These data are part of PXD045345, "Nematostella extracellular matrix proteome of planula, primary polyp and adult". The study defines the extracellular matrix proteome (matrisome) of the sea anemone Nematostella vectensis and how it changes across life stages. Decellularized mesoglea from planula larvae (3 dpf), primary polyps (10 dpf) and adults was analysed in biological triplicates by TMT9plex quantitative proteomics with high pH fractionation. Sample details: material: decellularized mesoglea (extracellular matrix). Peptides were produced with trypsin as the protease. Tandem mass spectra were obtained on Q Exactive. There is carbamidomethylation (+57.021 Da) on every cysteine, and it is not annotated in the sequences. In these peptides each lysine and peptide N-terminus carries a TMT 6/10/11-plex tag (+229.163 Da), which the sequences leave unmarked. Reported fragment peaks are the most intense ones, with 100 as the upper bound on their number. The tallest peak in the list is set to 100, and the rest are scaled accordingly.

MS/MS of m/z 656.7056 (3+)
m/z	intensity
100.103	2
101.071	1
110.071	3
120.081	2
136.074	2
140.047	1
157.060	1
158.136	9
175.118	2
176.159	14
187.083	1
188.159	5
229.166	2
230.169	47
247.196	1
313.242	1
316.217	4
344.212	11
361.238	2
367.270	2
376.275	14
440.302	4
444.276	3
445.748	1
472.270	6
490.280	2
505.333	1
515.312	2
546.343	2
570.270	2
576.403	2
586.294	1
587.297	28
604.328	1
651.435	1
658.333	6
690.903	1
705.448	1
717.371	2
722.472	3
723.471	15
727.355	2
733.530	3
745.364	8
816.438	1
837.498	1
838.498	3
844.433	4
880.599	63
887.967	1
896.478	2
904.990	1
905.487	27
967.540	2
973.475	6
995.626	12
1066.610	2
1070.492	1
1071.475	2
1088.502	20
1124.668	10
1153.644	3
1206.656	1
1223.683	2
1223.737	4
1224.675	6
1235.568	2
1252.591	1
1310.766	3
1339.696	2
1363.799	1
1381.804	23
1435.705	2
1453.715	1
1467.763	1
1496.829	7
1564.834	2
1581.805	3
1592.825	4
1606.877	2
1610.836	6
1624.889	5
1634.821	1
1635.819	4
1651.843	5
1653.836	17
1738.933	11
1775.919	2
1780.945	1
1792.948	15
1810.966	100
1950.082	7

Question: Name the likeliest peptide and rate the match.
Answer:
- NQDASVEDFKK, 0.99

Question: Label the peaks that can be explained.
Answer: y1 at 376.275, y2 at 733.530, y2++ at 367.270, y3 at 880.599, y4 at 995.626, y5 at 1124.668, y6 at 1223.737, y7 at 1310.766, y8 at 1381.804, y9 at 1496.829, y10 at 1624.889, b1 at 344.212, b2 at 472.270, b3 at 587.297, b4 at 658.333, b5 at 745.364, b6 at 844.433, b7 at 973.475, b8 at 1088.502, b9 at 1235.568, b10 at 1592.825, y8-H2O at 1363.799, y10-H2O at 1606.877, b3-NH3 at 570.270, b5-H2O at 727.355, b8-H2O at 1070.492, b8-NH3 at 1071.475, a1 at 316.217, a2 at 444.276, a5 at 717.371, a6 at 816.438, a10 at 1564.834, FK internal at 505.333, imm. Q at 101.071, imm. F at 120.081, tag ion at 230.169

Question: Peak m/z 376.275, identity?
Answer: The identity of the m/z 376.275 peak is y1: the last residue (K), charge 1+.

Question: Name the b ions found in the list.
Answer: b1, b2, b3, b4, b5, b6, b7, b8, b9 and b10.

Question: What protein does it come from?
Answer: Endoplasmic reticulum chaperone BIP (NEMVEDRAFT_v1g216823, A7SSL5), residues 612 to 622.